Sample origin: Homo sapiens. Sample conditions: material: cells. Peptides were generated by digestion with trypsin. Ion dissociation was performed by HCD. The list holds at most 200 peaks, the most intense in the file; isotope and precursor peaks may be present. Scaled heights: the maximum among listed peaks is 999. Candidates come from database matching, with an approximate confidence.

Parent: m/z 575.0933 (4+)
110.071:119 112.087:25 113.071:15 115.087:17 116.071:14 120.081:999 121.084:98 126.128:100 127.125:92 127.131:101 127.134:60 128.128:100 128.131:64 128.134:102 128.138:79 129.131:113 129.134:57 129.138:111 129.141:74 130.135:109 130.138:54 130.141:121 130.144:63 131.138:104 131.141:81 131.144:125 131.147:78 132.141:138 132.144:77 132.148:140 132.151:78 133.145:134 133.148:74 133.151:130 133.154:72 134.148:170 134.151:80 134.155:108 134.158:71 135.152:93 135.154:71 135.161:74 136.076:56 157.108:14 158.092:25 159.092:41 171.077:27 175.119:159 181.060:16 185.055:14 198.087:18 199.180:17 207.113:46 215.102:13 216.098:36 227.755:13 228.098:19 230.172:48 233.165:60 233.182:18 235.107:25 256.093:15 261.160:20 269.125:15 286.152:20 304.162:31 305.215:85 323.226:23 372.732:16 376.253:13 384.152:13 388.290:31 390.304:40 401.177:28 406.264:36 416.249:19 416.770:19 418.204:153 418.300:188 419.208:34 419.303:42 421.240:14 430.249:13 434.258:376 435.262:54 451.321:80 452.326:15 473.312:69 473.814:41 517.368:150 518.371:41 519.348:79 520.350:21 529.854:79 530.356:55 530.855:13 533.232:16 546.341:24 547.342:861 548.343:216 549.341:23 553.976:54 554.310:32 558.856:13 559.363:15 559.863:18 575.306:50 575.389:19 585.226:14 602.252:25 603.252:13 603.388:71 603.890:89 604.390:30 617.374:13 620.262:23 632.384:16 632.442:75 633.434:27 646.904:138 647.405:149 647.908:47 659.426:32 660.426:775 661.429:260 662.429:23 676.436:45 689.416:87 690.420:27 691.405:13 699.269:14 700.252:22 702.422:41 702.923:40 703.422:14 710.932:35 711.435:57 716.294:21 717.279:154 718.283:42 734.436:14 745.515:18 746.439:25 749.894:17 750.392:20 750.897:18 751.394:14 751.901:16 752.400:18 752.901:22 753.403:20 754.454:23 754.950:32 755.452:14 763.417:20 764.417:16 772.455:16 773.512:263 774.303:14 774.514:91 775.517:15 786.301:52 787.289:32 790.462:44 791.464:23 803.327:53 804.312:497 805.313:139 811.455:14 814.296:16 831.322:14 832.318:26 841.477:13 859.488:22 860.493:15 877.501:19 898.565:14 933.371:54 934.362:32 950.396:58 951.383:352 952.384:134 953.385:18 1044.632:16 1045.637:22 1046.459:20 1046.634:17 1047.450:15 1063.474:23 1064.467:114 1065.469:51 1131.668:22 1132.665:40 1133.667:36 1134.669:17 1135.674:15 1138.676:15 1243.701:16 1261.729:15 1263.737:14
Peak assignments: 451.321 [y1+] | 676.436 [y3+] | 416.770 [y4++] | 473.312 [y5++] | 529.854 [y6++] | 603.388 [y7++] | 646.904 [y8++] | 710.932 [y9++] | 754.454 [y10++] | 418.300 [b1+] | 517.368 [b2+] | 689.416 [b4+] | 790.462 [b5+] | 877.501 [b6+] | 702.422 [y9-NH3++] | 772.455 [b5-H2O+] | 859.488 [b6-H2O+] | 390.304 [a1+] | 112.087 [immonium R-NH3] | 120.081 [immonium F] | 305.215 [intact tag] | 126.128 [reporter] | 127.125 [reporter] | 127.131 [reporter] | 127.134 [reporter] | 128.128 [reporter] | 128.131 [reporter] | 128.134 [reporter] | 128.138 [reporter] | 129.131 [reporter] | 129.134 [reporter] | 129.138 [reporter] | 129.141 [reporter] | 130.135 [reporter] | 130.138 [reporter] | 130.141 [reporter] | 130.144 [reporter] | 131.138 [reporter] | 131.141 [reporter] | 131.144 [reporter] | 131.147 [reporter] | 132.141 [reporter] | 132.144 [reporter] | 132.148 [reporter] | 132.151 [reporter] | 133.145 [reporter] | 133.148 [reporter] | 133.151 [reporter] | 133.154 [reporter] | 134.148 [reporter] | 134.151 [reporter] | 134.155 [reporter] | 134.158 [reporter] | 135.152 [reporter] | 135.154 [reporter] | 135.161 [reporter] | 121.084 [immonium F isotope] | 419.303 [b1+ isotope] | 452.326 [y1+ isotope] | 473.814 [y5++ isotope] | 518.371 [b2+ isotope] | 530.356 [y6++ isotope] | 530.855 [y6++ 2nd isotope] | 603.890 [y7++ isotope] | 604.390 [y7++ 2nd isotope] | 647.405 [y8++ isotope] | 647.908 [y8++ 2nd isotope] | 690.420 [b4+ isotope] | 702.923 [y9-NH3++ isotope] | 703.422 [y9-NH3++ 2nd isotope] | 711.435 [y9++ isotope] | 754.950 [y10++ isotope] | 755.452 [y10++ 2nd isotope] | 791.464 [b5+ isotope] | 860.493 [b6-H2O+ isotope]
Assignment: [+304.2071]-LVN[+0.9840]GTSQSFIIRPQK[+304.2071]
Posterior probability: 98%
Mods: a TMTpro tag on the N-terminus, deamidation on N3 and a TMTpro tag on K15
Molecular formula: C91[13C]14H175N23[15N]4O29
Theoretical neutral mass: 2296.3400 Da
Bonds covered: 12 of 14
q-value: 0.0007
Protein: Focal adhesion kinase 1 (PTK2, Q05397)
Observed mass: 2296.344 Da
Order not shown by the fragments: N3-G4, P13-Q14